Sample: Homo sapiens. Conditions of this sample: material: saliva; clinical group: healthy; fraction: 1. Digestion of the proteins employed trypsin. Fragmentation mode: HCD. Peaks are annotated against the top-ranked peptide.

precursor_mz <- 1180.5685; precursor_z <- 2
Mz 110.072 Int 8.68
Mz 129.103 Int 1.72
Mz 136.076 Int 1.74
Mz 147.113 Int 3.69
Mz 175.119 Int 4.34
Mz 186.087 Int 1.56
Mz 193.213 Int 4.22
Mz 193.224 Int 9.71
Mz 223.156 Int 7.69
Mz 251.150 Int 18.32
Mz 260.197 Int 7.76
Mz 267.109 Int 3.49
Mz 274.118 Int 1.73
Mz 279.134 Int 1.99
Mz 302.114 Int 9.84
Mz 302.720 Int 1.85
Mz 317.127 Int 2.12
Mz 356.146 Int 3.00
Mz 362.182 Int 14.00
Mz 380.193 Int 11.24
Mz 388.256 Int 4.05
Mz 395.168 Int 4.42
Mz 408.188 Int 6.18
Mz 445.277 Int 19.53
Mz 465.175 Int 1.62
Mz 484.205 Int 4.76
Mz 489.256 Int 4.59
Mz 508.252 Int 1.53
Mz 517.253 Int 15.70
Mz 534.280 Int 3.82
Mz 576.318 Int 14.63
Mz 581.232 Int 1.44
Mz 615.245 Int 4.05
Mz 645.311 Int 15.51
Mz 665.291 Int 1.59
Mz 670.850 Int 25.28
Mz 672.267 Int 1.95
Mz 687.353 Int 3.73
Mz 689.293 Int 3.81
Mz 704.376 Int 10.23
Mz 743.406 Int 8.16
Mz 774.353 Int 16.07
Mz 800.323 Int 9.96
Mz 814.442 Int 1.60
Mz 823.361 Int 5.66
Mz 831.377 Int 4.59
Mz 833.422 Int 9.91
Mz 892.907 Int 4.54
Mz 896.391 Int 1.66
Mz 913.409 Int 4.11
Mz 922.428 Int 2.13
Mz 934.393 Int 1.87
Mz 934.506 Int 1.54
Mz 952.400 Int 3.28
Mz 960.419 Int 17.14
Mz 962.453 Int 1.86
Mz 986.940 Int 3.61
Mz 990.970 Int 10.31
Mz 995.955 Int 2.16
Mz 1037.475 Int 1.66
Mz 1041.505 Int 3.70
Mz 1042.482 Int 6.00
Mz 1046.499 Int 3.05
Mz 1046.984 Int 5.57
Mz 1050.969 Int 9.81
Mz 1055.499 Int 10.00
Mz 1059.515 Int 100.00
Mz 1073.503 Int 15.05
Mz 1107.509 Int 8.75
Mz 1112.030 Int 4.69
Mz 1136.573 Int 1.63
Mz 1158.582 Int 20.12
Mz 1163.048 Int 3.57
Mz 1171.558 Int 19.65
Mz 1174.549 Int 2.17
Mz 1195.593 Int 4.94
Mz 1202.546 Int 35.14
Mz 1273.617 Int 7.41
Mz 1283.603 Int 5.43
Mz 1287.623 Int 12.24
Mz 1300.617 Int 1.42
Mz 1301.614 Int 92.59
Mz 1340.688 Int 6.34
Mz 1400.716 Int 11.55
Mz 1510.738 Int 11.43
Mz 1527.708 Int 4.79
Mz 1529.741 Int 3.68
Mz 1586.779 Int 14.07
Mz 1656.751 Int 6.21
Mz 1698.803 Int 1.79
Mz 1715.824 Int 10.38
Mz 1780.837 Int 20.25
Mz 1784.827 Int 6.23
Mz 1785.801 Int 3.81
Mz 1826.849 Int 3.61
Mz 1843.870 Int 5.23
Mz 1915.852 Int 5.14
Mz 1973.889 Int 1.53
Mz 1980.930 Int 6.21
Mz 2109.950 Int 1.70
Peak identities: 147.113 y1 +K, 260.197 y2 +L, 388.256 y3 +Q, 445.277 y4 +G, 576.318 y5 +M, 704.376 y6 +Q, 833.422 y7 +E, 962.453 y8 +E, 1059.515 y9 +P, 1158.582 y10 +V, 1287.623 y11 +E, 1400.716 y12 +L, 1529.741 y13 +Q(deam), 1586.779 y14 +G, 1715.824 y15 +E, 1843.870 y16 +Q, 1980.930 y17 +H, 990.970 y17^2, 1055.499 y18^2 +E, 1112.030 y19^2 +L, 251.150 b2 +HL, 380.193 b3 +E, 517.253 b4 +H, 645.311 b5 +Q, 774.353 b6 +E, 831.377 b7 +G, 960.419 b8 +Q(deam), 1073.503 b9 +L, 1202.546 b10 +E, 1301.614 b11 +V, 1527.708 b13 +PE, 1656.751 b14 +E, 892.907 b15^2 +Q, 1915.852 b16 +M, 986.940 b17^2 +G, 1050.969 b18^2 +Q, 1107.509 b19^2 +L, 129.103 y1-18, 687.353 y6-17, 1041.505 y9-18, 1042.482 y9-17, 1698.803 y15-17, 1826.849 y16-17, 1046.984 y18-17^2, 362.182 b3-18, 1283.603 b11-18, 223.156 a2, 489.256 a4, 1174.549 a10, 1273.617 a11, 1171.558 precursor-18^2, 186.087 internal GQ, 267.109 internal EH, 317.127 internal QMG, 356.146 internal PEE, 395.168 internal EHQ, 484.205 internal PEEQ, 508.252 internal LEHQ, 615.245 internal PEEQM, 672.267 internal PEEQMG, 110.072 immonium H
Rank 1: HLEHQEGQ(deam)LEVPEEQMGQLK
Assignment confidence: almost certain
Also possible: -
Modifications: deamidation on Q8; Taxon: Homo sapiens